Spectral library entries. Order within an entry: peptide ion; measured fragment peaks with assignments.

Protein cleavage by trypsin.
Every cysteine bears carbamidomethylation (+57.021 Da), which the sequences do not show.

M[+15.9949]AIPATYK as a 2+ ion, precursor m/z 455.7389
101.07 2
102.06 4
110.07 7
120.08 5
127.09 12
129.10 26 y1-H2O
130.09 14 y1-NH3
136.08 20 immonium Y
141.10 3 int. PA-CO
143.12 3
147.11 24 y1
155.08 7 b2-CH4SO
169.10 7 int. PA
173.13 3
175.12 5
183.11 7
183.15 3
187.14 9
191.08 31 a2
201.12 3
215.14 4
215.31 6
219.08 33 b2
234.15 7
237.12 5 int. TY-CO
240.13 10
240.17 31
244.17 3
247.11 5 int. TY-H2O
252.13 7 int. PAT-H2O
258.14 6
262.14 4
265.12 7 int. TY
268.17 25 b3-CH4SO
270.14 16 int. PAT
276.16 4
290.16 14 y5(2+)
292.17 2 y2-H2O
310.18 14 y2
332.16 27 b3
387.20 6
393.21 3 y3-H2O
405.21 8
411.22 17 y3
415.20 7
418.27 3
423.22 4
423.74 14 parent-CH4SO(2+)
433.21 9 int. PATY
451.22 3
464.25 4 y4-H2O
482.26 8 y4
503.28 9
504.28 10
545.27 2
561.30 11 y5-H2O
579.31 100 y5
617.37 4
674.38 2 y6-H2O
682.38 2
692.40 15 y6
702.38 2
763.43 7 y7
773.42 17
Probability: 99%

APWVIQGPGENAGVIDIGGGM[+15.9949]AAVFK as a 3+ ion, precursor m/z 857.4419
120.08 31 immonium F
129.10 24 y1-H2O
136.08 55
147.11 19 y1
159.09 8 immonium W
175.12 10
189.09 7
201.12 21
212.10 7 int. GPG
217.08 37
229.12 23
258.14 24
284.14 6
285.14 7
294.18 18 y2
343.12 35
355.18 16 b3
358.21 43
361.13 20
371.23 9
383.21 7 int. PWV
393.25 10 y3
398.17 7 int. PGEN
426.25 16 a4
428.21 9
429.24 35
446.22 26
454.24 40 b4
456.21 24
474.22 35
526.22 8 int. PGENAG
542.33 19
567.33 36 b5
583.24 6
586.32 9
597.30 9
610.81 48
639.31 18
683.33 8
689.29 9
695.39 28 b6
706.62 7
732.40 7 y8-CH4SO
747.35 9
752.41 9 b7
789.42 37 y9-CH4SO
796.40 24 y8
804.37 10
839.38 8
853.42 100 y9
899.53 67
966.50 17 y10
1014.56 47
1017.53 27 y11-CH4SO
1035.52 10 b10
1081.53 40 y11
1127.64 63
1130.62 9 y12-CH4SO
1149.56 8 b11
1194.61 30 y12
1240.73 62
1277.63 40 b13
1359.65 8
1376.70 16 b14
Probability: 99%

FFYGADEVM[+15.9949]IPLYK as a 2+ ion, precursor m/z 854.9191
110.07 5
120.08 75 immonium F
129.10 12 y1-H2O
130.09 5 y1-NH3
136.08 46 immonium Y
147.11 14 y1
159.09 4
183.55 3
211.14 11 int. IP
214.60 20
214.61 24
215.14 4
221.09 14 int. YG
227.10 3
229.12 4 int. EV
244.09 4 int. GAD
267.15 100 a2
283.14 5
295.14 44 b2
303.35 5
310.18 24 y2
374.21 5 int. PLY
407.16 6 int. YGAD
491.18 4 int. DEVM[+15.9949]
520.31 99 y4
633.39 13 y5
780.43 12 y6
879.50 14 y7
1008.53 11 y8
1059.57 5 y9-CH4SO
1123.57 16 y9
1130.61 4 y10-CH4SO
1187.62 11 y11-CH4SO
1194.61 5 y10
1251.63 17 y11
1350.69 10 y12-CH4SO
1414.69 10 y12
1415.69 11 y12 13C
Probability: 99%